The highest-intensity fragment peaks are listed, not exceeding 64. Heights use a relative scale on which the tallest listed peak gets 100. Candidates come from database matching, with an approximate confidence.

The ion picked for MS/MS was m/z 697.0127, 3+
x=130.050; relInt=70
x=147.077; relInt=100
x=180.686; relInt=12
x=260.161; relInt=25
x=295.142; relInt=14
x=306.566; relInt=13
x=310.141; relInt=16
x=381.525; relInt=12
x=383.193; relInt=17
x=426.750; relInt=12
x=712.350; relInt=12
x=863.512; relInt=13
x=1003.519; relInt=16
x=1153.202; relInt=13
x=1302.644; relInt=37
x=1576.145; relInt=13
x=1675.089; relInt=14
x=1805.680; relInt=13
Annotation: 147.077 -> y1, 260.161 -> y2, 1003.519 -> b9, 1302.644 -> b12, 130.050 -> y1-17, 383.193 -> b4-18
Suggested sequence: ELGTVM(+15.99)RSLGQNPTEAELQ
Reliability: 0.60
Other candidates: n/a
Neutral mass: 2088.016 Da

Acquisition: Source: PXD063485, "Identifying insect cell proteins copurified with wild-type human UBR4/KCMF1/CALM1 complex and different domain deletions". Source species: Trichoplusia ni. Conditions of this sample: strain: High Five cells; material: purified recombinant human UBR4/KCMF1/CALM1 complex with copurified insect proteins; extract: HisTrap affinity and size-exclusion purification. The digest was prepared with Asp-N. For these measurements the instrument was Orbitrap Exploris 480 and fragmentation was done by HCD.